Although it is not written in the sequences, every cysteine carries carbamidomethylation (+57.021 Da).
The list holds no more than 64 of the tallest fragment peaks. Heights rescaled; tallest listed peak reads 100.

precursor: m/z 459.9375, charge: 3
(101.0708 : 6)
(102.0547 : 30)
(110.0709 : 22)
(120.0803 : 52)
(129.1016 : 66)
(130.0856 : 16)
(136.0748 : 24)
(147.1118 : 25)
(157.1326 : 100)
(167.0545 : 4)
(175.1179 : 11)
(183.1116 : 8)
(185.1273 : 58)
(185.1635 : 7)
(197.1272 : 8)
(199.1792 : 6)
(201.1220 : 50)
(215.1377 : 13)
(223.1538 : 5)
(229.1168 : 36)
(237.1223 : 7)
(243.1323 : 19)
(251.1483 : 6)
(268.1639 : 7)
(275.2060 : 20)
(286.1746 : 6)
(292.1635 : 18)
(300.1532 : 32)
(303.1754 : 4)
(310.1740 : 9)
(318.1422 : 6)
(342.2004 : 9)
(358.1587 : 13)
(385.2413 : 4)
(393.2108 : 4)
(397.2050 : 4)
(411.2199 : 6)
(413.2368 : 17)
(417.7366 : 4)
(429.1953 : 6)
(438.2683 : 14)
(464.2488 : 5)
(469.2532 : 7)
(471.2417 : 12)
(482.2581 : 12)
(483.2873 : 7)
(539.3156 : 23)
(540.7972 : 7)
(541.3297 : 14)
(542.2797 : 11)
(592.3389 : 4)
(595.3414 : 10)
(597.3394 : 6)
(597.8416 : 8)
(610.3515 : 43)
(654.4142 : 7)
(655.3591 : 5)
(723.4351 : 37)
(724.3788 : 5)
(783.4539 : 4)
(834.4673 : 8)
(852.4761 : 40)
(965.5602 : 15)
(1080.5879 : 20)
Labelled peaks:
147.1118,y1+ +K
275.2060,y2+ +K
438.2683,y3+ +Y
539.3156,y4+ +T
610.3515,y5+ +A
723.4351,y6+ +I
852.4761,y7+ +E
965.5602,y8+ +I
483.2873,y8++
1080.5879,y9+ +D
540.7972,y9++
597.3394,y10++ +L
185.1273,b2+ +LA
413.2368,b4+ +LD
655.3591,b6+ +IE
129.1016,y1-H2O+
130.0856,y1-NH3+
592.3389,y5-H2O+
834.4673,y7-H2O+
417.7366,y7-H2O++
157.1326,a2+
385.2413,a4+
201.1220,internal LD-CO
215.1377,internal IE-CO
229.1168,internal LD
243.1323,internal IE
268.1639,internal IAT-H2O
286.1746,internal IAT
292.1635,internal YK
300.1532,internal ALD
342.2004,internal LDI
358.1587,internal DIE
393.2108,internal TYK
464.2488,internal ATYK
471.2417,internal LDIE
102.0547,immonium E
136.0748,immonium Y
597.8416,y10++ M+1
Peptide: LALDIEIATYKK
How sure: 0.99
PTMs: none; Monoisotopic mass: 1376.7915 Da; Precursor error: -0.6 ppm; Matched intensity: 77%; Cleavages seen: 10 of 11; Protein: Keratin 5 (LOC115584555, A0A671UA90); Position in protein: 449-460; Organism: Sparus aurata; Measured neutral mass: 1376.791 Da; Stretches of unproven order: L1-A2

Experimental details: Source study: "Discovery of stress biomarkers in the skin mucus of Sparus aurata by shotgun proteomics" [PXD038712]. Taxonomy: Sparus aurata. Sample details: material: skin mucus; treatment: hypoxia. Protease used: trypsin. Tandem mass spectra were obtained on Q Exactive.